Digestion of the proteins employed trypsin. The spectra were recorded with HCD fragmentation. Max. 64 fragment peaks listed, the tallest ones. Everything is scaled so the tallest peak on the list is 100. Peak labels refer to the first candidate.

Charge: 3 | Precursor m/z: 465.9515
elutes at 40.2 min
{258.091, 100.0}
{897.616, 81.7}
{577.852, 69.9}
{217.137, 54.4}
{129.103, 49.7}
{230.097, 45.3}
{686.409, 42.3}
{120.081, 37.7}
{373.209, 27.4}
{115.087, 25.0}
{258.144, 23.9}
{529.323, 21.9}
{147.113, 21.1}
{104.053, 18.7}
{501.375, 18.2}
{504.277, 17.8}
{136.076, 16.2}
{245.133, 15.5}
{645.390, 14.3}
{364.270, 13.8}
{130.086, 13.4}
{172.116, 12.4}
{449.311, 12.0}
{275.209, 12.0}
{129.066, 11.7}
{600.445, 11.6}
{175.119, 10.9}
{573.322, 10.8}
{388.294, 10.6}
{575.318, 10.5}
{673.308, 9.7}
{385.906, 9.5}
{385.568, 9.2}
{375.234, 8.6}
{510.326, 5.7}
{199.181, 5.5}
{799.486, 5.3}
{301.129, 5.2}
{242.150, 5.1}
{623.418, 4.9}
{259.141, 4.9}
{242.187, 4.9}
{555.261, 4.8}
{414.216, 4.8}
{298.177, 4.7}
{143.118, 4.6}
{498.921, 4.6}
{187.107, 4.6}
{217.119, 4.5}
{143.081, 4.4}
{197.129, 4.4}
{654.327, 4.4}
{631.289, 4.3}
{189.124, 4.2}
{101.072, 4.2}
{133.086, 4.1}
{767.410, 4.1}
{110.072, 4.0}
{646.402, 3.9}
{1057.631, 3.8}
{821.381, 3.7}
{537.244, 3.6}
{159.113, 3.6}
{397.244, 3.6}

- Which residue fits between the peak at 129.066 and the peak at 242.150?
  For a gap of 113.084, the match is leucine or isoleucine (L/I), with residue mass 113.084.

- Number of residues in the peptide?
  Peptide length = 13 residues.

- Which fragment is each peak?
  {"147.113": "y1 +K", "275.209": "y2 +K", "388.294": "y3 +L", "501.375": "y4 +L", "600.445": "y5 +V", "897.616": "y8 +PTV", "449.311": "y8++", "529.323": "y9++ +C(+57.02)", "577.852": "y10++ +P", "385.568": "y10+++", "129.066": "b2 +AG", "242.150": "b3 +I", "129.103": "y1-H2O", "130.086": "y1-NH3", "101.072": "a2", "298.177": "internal PTV", "397.244": "internal PTVV", "510.326": "internal PTVVL", "555.261": "internal PC(+57.02)PTV", "623.418": "internal PTVVLL", "654.327": "internal PC(+57.02)PTVV", "385.906": "y10+++ iso1"}

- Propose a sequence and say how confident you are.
  AGIPC(+57.02)PTVVLLKK - 99%